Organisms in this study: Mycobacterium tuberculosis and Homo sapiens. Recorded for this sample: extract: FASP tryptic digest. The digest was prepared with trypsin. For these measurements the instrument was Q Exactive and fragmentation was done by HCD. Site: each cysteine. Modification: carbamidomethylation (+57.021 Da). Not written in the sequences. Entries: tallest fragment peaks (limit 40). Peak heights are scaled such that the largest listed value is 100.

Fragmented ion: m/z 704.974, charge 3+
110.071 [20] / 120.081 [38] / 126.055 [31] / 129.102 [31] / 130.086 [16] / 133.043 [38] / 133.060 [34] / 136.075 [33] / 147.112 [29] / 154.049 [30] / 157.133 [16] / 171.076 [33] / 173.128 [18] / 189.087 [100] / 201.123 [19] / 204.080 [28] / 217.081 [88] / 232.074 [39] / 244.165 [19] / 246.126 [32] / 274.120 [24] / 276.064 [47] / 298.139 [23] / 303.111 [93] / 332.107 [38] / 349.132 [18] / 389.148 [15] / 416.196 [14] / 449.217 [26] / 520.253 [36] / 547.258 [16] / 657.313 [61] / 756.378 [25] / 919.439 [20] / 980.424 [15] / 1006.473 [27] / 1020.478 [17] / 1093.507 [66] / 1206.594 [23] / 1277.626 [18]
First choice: SEDCLCAALSSYVHACAAK (confident)
Formula: C86H137N25O31S3 | Calculated mass: 2111.9074 Da | Bond coverage: 12 of 18 | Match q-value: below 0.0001
Fragment ions: 110.071 immonium H, 129.102 y(1)-H2O, 130.086 y(1)-NH3, 133.043 immonium C(cam), 136.075 immonium Y, 147.112 y(1), 189.087 a(2), 201.123 y(2)-NH3, 204.080 int(CA-CO), 217.081 b(2), 232.074 int(CA), 246.126 int(CL-CO), 274.120 int(CL), 276.064 int(DC), 303.111 int(CAA), 332.107 b(3), 389.148 int(DCL), 416.196 int(LCAA), 449.217 y(4), 520.253 y(5), 547.258 y(10) 2+, 657.313 y(6), 756.378 y(7), 919.439 y(8), 1006.473 y(9), 1093.507 y(10), 1206.594 y(11), 1277.626 y(12)